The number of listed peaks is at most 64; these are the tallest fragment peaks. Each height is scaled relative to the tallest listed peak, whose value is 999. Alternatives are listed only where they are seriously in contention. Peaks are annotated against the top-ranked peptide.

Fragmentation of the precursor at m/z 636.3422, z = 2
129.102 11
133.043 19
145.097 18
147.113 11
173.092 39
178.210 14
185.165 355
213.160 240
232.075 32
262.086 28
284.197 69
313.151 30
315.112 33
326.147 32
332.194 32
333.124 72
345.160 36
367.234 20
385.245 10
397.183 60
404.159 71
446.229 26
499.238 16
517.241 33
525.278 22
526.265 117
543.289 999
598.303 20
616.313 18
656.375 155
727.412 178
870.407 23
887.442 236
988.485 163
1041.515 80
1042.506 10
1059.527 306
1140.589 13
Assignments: [(147.113, "y_1"), (332.194, "y_3"), (543.289, "y_5"), (656.375, "y_6"), (727.412, "y_7"), (887.442, "y_8"), (988.485, "y_9"), (1059.527, "y_10"), (213.160, "b_2"), (284.197, "b_3"), (385.245, "b_4"), (616.313, "b_6"), (129.102, "y_1-H2O"), (526.265, "y_5-NH3"), (870.407, "y_8-NH3"), (1041.515, "y_10-H2O"), (1042.506, "y_10-NH3"), (1140.589, "y_11-H2O"), (367.234, "b_4-H2O"), (598.303, "b_6-H2O"), (185.165, "a_2"), (145.097, "int. AT-CO"), (173.092, "int. AT"), (232.075, "int. C(+57.02)A"), (262.086, "int. TC(+57.02)"), (315.112, "int. ATC(+57.02)-H2O"), (326.147, "int. PNN"), (333.124, "int. ATC(+57.02)"), (345.160, "int. C(+57.02)AI"), (397.183, "int. PNNA"), (404.159, "int. ATC(+57.02)A"), (133.043, "imm C(cam)")]
Best candidate: LVATC(+57.02)AIPNNAK [high, 99%]
Mods: carbamidomethylation on C5 | Chemical formula: C54H94N16O17S | Monoisotopic mass: 1270.6704 Da | Precursor error: -0.4 ppm | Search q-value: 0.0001 | Protein's organism: Trichoplusia ni | Measured neutral mass: 1270.670 Da | Order taken from the database: L1-V2, P8-N9, N10-A11

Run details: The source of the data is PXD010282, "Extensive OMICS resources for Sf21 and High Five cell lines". Species in the dataset: Spodoptera frugiperda and Trichoplusia ni. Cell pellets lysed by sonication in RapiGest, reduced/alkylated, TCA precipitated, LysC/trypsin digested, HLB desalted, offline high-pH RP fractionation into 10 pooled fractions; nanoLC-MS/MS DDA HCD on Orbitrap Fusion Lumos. The sample: strain: High Five; material: cells; extract: tryptic peptides, high pH reversed-phase prefractionated; method: MaxQuant Andromeda peak list, HCD FTMS. The proteins had been digested by trypsin. Charge deconvolution was applied to those fragments whose charge was readable.